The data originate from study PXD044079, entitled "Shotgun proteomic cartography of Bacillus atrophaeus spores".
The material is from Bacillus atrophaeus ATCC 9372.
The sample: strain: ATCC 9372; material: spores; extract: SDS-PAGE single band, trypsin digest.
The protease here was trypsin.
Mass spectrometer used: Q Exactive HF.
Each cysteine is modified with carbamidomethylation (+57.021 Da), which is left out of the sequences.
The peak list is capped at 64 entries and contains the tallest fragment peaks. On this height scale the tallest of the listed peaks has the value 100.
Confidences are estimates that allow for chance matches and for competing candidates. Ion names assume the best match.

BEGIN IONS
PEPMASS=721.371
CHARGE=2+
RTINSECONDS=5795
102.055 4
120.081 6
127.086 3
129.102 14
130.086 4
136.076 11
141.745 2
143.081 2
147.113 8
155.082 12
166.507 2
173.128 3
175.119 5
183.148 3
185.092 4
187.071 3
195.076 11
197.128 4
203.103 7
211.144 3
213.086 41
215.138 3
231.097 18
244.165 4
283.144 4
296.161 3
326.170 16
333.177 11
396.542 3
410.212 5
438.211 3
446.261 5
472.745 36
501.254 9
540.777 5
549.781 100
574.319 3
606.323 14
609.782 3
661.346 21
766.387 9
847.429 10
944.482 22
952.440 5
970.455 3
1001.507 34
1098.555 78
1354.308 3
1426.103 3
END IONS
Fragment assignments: {"549.781": "y10 2+", "1098.555": "y10", "213.086": "b2-H2O", "472.745": "y8 2+", "1001.507": "y9", "944.482": "y8", "661.346": "y6", "231.097": "b2", "326.170": "b3-H2O", "606.323": "y11 2+", "129.102": "y1-H2O", "155.082": "int(PG)", "333.177": "y3", "847.429": "y7", "501.254": "y9 2+", "147.113": "y1", "203.103": "a2", "540.777": "y10-H2O 2+", "446.261": "y4", "130.086": "y1-NH3", "197.128": "int(TL-H2O)", "102.055": "a1", "127.086": "int(PG-CO)", "574.319": "y5", "215.138": "int(TL)", "211.144": "int(LP)", "438.211": "int(PGPW)", "183.148": "int(LP-CO)", "187.071": "int(GE)"}
Best hit: ETLPGPWSQIGEK
P(correct): 0.99
Modifications: none
Elemental formula: C65H100N16O21
Intensity explained: 84%
Backbone bonds with an ion: 10 of 12
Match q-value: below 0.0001
Protein's organism: Bacillus atrophaeus